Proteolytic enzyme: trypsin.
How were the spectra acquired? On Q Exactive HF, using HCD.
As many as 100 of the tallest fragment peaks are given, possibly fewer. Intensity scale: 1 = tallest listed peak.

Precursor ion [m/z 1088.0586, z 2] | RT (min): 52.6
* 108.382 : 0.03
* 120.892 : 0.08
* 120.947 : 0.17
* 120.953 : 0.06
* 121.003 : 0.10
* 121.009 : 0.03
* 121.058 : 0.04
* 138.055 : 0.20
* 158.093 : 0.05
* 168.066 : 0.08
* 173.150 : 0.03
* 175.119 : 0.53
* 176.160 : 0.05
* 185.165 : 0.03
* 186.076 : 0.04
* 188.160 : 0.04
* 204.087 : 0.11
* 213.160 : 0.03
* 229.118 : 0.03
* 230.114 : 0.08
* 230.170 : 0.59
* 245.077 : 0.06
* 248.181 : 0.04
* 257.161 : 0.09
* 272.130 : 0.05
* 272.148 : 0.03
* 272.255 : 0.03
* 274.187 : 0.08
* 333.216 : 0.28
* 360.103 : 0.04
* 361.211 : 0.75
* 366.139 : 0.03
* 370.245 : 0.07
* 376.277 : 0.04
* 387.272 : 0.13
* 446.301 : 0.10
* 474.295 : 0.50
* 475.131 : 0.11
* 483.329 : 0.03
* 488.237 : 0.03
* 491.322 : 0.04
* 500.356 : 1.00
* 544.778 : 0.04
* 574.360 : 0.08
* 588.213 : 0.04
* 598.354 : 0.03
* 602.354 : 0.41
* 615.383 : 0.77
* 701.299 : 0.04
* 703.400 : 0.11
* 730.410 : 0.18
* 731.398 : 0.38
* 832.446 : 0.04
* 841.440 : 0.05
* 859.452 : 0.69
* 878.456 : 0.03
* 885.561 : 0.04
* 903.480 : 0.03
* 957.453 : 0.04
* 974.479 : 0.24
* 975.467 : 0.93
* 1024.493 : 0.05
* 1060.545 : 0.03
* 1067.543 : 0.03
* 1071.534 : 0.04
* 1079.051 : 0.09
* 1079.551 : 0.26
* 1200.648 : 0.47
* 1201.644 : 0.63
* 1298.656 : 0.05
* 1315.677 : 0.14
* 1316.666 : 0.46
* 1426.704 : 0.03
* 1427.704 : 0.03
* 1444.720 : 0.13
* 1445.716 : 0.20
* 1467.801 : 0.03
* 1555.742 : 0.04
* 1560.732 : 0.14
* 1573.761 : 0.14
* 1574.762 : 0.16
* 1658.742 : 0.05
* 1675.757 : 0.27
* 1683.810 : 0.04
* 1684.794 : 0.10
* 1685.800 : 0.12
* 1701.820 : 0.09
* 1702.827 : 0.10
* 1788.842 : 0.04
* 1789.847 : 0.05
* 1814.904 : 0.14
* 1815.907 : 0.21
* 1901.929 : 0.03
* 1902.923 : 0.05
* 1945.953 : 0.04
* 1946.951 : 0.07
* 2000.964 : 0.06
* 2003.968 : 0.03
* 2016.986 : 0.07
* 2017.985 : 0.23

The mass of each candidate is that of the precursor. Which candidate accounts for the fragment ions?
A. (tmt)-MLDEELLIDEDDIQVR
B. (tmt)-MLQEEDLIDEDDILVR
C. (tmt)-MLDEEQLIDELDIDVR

Option B. Matched b and y ions stand at 8 for A, 26 for B and 16 for C.

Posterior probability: 0.99
Assigned peaks:
y1	175.119
y2	274.187
y3	387.272
y4	500.356
y5	615.383
y6	730.410
y7	859.452
y8	974.479
y10	1200.648
y11	1315.677
y12	1444.720
y13	1573.761
y14	1701.820
y15	1814.904
b1	361.211
b2	474.295
b3	602.354
b4	731.398
b6	975.467
b8	1201.644
b9	1316.666
b10	1445.716
b11	1560.732
b12	1675.757
b13	1788.842
b14	1901.929
y1-NH3	158.093
y2-NH3	257.161
y3-NH3	370.245
y4-NH3	483.329
y5-NH3	598.354
y7-H2O	841.440
y12-H2O	1426.704
y13-H2O	1555.742
y14-H2O	1683.810
y14-NH3	1684.794
b6-H2O	957.453
b7-NH3	1071.534
b9-H2O	1298.656
b10-H2O	1427.704
b12-NH3	1658.742
a1	333.216
a2	446.301
a3	574.360
a4	703.400
prec-H2O++	1079.051
prec-NH3++	1079.551
LV-CO internal	185.165
LV internal	213.160
DL internal	229.118
ED internal	245.077
DED internal	360.103
DEDD internal	475.131
cleaved tag	230.170
y13 isotope	1574.762
y14-NH3 isotope	1685.800
y14 isotope	1702.827
b13 isotope	1789.847
y15 isotope	1815.907
b14 isotope	1902.923